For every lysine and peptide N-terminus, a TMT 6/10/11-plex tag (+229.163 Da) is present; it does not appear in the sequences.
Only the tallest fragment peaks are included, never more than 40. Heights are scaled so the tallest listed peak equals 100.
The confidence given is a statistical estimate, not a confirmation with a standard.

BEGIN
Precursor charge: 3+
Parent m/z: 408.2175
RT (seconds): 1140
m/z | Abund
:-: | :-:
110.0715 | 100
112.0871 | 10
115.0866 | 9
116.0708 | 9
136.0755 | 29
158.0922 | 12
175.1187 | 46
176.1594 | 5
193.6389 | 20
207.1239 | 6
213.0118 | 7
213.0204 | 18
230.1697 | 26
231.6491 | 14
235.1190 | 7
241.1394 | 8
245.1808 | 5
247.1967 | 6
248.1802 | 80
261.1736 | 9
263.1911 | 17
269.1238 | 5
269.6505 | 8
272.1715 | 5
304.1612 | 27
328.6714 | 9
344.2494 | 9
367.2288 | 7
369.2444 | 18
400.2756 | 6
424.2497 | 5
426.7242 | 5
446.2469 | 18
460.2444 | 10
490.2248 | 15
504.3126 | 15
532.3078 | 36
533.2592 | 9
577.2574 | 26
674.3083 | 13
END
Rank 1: RYPSGEER
Assignment confidence: 0.99
Modified residues: only the fixed ones
Elemental formula: C49[13C]4H84N15[15N]O17
Theoretical neutral mass: 1221.6305 Da
Bonds covered: 6 of 7
Source protein: NADH dehydrogenase [ubiquinone] iron-sulfur protein 8, mitochondrial (NDUFS8, A0A9L0TR49)
Location: 103-110
Species: Equus caballus
Assigned peaks: 175.12 y(1), 304.16 y(2), 490.22 y(4), 577.26 y(5), 674.31 y(6), 193.64 b(1) 2+, 460.24 b(6) 2+, 158.09 y(1)-NH3, 532.31 b(2)-NH3, 112.09 Imm-R-NH3, 136.08 Imm-Y, 230.17 intact tag

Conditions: The specimen is from Equus caballus. Sample details: strain: Thoroughbred; material: gluteus medius muscle; mixed groups: 5 RER-susceptible and 5 control horses in one TMT11 multiplex. Proteins were cut into peptides with trypsin. MS/MS acquired on Q Exactive HF.